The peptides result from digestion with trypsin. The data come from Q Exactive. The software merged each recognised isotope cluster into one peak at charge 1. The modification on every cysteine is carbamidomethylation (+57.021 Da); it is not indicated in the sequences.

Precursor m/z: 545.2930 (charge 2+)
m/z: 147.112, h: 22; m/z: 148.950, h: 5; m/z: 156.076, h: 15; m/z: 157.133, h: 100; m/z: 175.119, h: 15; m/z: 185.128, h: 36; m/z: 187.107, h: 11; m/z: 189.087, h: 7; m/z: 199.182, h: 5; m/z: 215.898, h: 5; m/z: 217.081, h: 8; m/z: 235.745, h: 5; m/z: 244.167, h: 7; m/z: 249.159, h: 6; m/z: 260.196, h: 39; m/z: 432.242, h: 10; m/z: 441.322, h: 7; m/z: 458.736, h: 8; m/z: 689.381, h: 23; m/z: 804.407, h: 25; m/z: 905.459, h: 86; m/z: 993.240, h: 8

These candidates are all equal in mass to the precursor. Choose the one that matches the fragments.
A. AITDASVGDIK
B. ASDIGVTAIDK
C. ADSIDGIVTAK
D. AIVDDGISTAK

Candidate A: AITDASVGDIK.

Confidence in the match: 99%
Assigned peaks:
mz,ion
147.112,y1
157.133,a2
185.128,b2
187.107,int. SV
189.087,int. TD-CO
217.081,int. TD
260.196,y2
432.242,y4
689.381,y7
804.407,y8
905.459,y9